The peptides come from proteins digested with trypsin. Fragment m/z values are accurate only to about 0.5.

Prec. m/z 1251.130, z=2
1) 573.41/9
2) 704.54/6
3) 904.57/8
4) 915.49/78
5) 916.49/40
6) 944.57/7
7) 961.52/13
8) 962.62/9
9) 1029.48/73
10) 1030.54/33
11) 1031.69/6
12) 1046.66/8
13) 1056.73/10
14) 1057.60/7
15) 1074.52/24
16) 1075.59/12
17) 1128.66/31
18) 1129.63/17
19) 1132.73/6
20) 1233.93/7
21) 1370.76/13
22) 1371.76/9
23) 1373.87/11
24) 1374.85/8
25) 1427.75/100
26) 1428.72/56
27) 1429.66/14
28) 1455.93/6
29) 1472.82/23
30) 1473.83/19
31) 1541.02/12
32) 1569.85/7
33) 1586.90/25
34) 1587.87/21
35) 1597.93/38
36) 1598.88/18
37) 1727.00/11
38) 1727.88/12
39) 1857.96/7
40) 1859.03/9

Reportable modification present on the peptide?
No, there is none to report.

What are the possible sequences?
#1 IGIVNFMEGIGLEVNPNMVDSPR - 0.99

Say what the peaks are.
y5 = 573.41, y6 = 704.54, b8 = 904.57, y8 = 915.49, y8 isotope = 916.49, b9-NH3 = 944.57, b9 = 961.52, b9 isotope = 962.62, y9 = 1029.48, y9 isotope = 1030.54, a10 = 1046.66, b10-H2O = 1056.73, b10 = 1074.52, b10 isotope = 1075.59, y10 = 1128.66, y10 isotope = 1129.63, y12 = 1370.76, y12 isotope = 1371.76, b13 = 1373.87, b13 isotope = 1374.85, y13 = 1427.75, y13 isotope = 1428.72, b14-NH3 = 1455.93, b14 = 1472.82, b14 isotope = 1473.83, y14 = 1541.02, b15-NH3 = 1569.85, b15 = 1586.90, b15 isotope = 1587.87, y15 = 1597.93, y15 isotope = 1598.88, y16 = 1727.00, y16 isotope = 1727.88, y17 = 1857.96, y17 isotope = 1859.03